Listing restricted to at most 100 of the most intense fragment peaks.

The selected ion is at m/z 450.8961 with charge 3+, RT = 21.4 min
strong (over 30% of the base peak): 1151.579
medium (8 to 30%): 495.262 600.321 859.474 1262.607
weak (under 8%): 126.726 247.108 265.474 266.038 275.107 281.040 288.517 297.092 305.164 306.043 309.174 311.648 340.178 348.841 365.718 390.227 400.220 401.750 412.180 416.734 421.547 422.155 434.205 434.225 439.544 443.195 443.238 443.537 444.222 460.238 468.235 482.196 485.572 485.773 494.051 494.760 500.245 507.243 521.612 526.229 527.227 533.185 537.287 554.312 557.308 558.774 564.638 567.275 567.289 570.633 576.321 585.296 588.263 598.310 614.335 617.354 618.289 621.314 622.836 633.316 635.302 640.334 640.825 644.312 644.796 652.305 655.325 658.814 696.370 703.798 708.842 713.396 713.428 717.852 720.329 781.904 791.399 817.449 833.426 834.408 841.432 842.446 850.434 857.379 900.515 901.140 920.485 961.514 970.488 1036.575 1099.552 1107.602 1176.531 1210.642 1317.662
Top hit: AQYEEIAQRSR [99%]
Modified residues: none; Calculated monoisotopic mass: 1349.6688 Da; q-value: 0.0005; Residues the ladder does not order: A1-Q2, A7-R11
Assignments:
- y9+, 1151.579
- y10-NH3+, 1262.607
- y7+, 859.474
- y5-NH3+, 600.321
- y8++, 494.760
- y6-NH3+, 713.396
- y7-NH3+, 842.446
- y9-H2O++, 567.289
- internal AQRS, 443.238
- y5++, 309.174
- y5+, 617.354
- y6++, 365.718
- internal YEE, 422.155

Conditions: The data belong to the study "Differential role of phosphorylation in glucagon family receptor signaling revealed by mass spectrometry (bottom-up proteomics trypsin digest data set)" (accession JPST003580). This one is from Homo sapiens. Recorded for this sample: strain: FreeStyle 293-F; material: cells; treatment: vehicle (DMSO); time: 10 min. The digesting enzyme was trypsin.